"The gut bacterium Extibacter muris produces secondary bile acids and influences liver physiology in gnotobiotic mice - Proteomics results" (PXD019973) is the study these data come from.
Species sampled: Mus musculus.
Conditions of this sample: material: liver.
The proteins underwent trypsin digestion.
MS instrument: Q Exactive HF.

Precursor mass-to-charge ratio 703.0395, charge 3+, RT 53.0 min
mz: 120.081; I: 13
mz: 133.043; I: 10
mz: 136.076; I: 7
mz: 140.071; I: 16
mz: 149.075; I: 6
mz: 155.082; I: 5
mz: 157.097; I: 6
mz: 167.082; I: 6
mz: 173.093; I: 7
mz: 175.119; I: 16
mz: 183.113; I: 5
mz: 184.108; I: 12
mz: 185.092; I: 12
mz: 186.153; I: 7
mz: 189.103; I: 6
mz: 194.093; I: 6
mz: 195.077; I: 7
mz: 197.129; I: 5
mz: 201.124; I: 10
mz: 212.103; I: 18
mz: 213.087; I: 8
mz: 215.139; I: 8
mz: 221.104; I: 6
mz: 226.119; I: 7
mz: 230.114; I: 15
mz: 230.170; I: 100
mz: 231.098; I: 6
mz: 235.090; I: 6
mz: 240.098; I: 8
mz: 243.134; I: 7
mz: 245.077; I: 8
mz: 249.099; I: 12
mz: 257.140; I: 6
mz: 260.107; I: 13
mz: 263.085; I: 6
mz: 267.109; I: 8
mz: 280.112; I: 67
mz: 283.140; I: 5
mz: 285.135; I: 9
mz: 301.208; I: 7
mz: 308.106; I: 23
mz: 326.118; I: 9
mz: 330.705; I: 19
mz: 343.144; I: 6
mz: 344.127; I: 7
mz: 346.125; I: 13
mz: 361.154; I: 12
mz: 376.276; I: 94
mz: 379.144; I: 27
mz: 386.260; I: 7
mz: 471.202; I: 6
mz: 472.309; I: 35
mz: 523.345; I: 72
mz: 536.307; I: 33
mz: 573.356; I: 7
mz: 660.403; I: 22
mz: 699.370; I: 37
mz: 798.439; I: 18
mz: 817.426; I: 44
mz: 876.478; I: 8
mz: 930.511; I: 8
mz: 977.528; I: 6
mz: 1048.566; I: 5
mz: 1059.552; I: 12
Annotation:
  376.276 y1
  523.345 y2
  660.403 y3
  330.705 y3++
  876.478 y5
  977.528 y6
  1048.566 y7
  472.309 b2
  573.356 b3
  817.426 b5
  930.511 b6
  1059.552 b7
  346.125 int. TED
  120.081 immonium F
  230.170 whole tag
Suggested sequence: NK(+229.16)TEDLEATSEHFK(+229.16)
Assignment confidence: secure, 99%
PTMs: a TMT 6/10/11-plex tag on K2 and a TMT 6/10/11-plex tag on K14
Intensity explained: 45%
Protein: Vesicle-associated membrane protein 8 (Vamp8, O70404)
Organism: Mus musculus
Stretches of unproven order: N1-K2, E4-D5, S10-E11